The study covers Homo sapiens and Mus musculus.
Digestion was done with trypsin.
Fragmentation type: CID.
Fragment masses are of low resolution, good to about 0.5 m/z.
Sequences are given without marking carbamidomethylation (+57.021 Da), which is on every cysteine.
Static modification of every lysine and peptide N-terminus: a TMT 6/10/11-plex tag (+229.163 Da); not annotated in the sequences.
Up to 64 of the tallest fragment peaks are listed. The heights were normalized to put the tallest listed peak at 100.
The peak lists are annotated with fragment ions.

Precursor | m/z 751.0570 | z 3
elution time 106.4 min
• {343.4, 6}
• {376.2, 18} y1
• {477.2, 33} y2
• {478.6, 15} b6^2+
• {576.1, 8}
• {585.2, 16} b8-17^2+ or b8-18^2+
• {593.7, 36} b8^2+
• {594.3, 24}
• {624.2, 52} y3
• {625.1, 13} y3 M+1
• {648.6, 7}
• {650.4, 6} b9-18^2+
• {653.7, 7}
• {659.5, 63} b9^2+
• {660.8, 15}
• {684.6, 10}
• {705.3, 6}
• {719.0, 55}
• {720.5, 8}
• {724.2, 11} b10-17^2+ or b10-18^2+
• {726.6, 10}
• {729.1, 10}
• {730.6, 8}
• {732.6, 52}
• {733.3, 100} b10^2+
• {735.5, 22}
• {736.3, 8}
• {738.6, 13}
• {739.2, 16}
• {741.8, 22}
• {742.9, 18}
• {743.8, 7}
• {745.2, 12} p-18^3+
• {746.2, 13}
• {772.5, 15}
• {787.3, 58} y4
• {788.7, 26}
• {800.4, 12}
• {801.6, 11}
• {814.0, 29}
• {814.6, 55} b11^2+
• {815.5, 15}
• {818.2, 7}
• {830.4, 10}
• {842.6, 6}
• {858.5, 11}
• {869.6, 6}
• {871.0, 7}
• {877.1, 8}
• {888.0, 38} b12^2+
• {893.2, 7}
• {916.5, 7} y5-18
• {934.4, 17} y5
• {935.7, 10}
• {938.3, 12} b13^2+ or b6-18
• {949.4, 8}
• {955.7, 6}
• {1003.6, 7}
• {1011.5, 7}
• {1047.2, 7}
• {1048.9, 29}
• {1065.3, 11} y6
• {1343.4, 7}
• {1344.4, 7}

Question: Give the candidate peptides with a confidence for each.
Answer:
1. RANQQETEMFYFTK 99%